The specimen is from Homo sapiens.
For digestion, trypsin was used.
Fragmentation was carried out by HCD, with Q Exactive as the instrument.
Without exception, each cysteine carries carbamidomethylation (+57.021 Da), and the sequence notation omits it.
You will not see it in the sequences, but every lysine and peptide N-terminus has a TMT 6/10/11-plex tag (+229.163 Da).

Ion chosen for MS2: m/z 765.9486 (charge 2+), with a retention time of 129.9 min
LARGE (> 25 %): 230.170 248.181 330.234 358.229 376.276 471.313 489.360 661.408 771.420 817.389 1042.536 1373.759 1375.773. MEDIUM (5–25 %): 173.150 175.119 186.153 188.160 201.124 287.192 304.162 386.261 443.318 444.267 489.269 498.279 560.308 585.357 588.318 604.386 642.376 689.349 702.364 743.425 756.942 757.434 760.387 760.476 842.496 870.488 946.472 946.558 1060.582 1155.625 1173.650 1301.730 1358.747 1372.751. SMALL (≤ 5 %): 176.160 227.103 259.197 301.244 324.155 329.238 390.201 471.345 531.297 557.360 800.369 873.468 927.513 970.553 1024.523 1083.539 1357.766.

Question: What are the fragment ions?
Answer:
mz,ion
230.170,whole tag
259.197,a1
287.192,b1
330.234,a2
358.229,b2
376.276,y1
443.318,a3
471.313,b3
489.360,y2
557.360,a4
585.357,b4
604.386,y3
642.376,b5
661.408,y4
743.425,a6
756.942,precursor-H2O^2+
757.434,precursor-NH3^2+
760.476,y5
771.420,b6
842.496,a7
870.488,b7
927.513,b8
1024.523,b9-H2O
1042.536,b9
1060.582,y8
1155.625,b10

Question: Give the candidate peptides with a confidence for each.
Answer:
- GAINGEVGDLK - 99%

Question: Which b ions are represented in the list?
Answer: b1, b2, b3, b4, b5, b6, b7, b8, b9 and b10.

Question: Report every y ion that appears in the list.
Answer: y1, y2, y3, y4, y5 and y8.

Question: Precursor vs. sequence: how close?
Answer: Theoretical m/z 765.9482; mass error +0.5 ppm.